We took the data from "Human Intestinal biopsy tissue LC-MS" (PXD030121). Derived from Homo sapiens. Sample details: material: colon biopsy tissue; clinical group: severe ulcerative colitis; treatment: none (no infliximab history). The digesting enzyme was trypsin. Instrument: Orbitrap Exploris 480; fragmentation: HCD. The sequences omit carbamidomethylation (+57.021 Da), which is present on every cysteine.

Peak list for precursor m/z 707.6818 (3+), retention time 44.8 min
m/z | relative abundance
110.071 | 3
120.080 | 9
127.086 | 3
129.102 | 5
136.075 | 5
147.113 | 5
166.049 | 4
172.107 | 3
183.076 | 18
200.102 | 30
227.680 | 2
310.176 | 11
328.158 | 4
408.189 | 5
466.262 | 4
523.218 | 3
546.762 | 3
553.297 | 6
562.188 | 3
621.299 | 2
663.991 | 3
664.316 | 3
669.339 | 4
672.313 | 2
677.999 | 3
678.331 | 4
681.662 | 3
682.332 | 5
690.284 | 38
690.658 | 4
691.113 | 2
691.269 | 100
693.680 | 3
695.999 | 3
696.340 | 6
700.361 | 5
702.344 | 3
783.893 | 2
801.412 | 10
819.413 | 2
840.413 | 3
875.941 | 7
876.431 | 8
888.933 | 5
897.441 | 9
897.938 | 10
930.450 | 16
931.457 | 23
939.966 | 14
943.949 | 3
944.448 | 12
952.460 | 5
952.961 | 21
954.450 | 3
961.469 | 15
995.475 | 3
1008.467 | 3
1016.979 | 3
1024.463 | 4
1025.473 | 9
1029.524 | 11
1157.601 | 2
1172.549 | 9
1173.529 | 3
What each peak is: Imm-H at 110.071, Imm-F at 120.080, y1-H2O at 129.102, Imm-Y at 136.075, y1 at 147.113, a2 at 172.107, b2-NH3 at 183.076, b2 at 200.102, y2 at 310.176, b3 at 328.158, y4 at 466.262, b9(2+) at 546.762, y5 at 553.297, y11(2+) at 669.339, y6 at 700.361, b12-H2O(2+) at 702.344, y7 at 801.412, y14(2+) at 840.413, y15-NH3(2+) at 888.933, y15(2+) at 897.441, b16-NH3(2+) at 897.938, y8 at 930.450, y16-H2O(2+) at 952.460, y16-NH3(2+) at 952.961, y16(2+) at 961.469, y17-NH3(2+) at 1016.979, y9 at 1029.524
Ranking:
- AQQNNVEHK(+43.01)VETFSGVYK (confidence 85%)
Calculated monoisotopic mass: 2120.0287 Da
Bonds covered: 12 of 17
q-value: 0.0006
Organism: Homo sapiens